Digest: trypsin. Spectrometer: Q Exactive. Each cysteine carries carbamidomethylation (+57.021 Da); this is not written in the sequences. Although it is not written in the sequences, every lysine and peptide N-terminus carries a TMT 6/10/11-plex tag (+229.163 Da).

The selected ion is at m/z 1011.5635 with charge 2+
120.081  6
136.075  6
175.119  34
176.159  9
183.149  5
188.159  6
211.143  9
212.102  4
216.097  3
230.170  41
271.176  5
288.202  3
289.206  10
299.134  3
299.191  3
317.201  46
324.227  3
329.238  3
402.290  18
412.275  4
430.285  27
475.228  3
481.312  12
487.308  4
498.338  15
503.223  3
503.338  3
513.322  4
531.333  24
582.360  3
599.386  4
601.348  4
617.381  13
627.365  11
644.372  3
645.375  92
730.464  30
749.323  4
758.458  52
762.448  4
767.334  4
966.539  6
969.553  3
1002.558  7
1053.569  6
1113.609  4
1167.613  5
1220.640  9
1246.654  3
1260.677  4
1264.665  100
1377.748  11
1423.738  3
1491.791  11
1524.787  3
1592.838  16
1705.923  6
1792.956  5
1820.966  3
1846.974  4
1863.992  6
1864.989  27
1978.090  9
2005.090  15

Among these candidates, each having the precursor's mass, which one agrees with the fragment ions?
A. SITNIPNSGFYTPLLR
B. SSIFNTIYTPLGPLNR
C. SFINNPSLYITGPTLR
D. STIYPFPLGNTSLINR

Pick A, SITNIPNSGFYTPLLR. Ion matches (b and y): 23 for A, 3 for B, 5 for C and 5 for D.

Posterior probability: 99%
Ions assigned: 120.081 (imm. F); 136.075 (imm. Y); 175.119 (y1); 183.149 (internal IP-28); 211.143 (internal IP); 212.102 (internal PN); 216.097 (internal TN); 230.170 (cleaved tag); 271.176 (y2-17); 288.202 (y2); 289.206 (a1); 299.134 (internal PNS); 317.201 (b1); 324.227 (internal PLL); 402.290 (a2); 412.275 (b2-18); 430.285 (b2); 481.312 (y4-17); 498.338 (y4); 503.223 (internal PNSGF); 503.338 (a3); 513.322 (b3-18); 531.333 (b3); 582.360 (y5-17); 599.386 (y5); 617.381 (a4); 627.365 (b4-18); 645.375 (b4); 730.464 (a5); 758.458 (b5); 762.448 (y6); 966.539 (y8); 969.553 (b7); 1002.558 (precursor-18^2); 1053.569 (y9); 1113.609 (b9); 1167.613 (y10); 1246.654 (y11-18); 1260.677 (b10); 1264.665 (y11); 1377.748 (y12); 1423.738 (b11); 1491.791 (y13); 1524.787 (b12); 1592.838 (y14); 1705.923 (y15)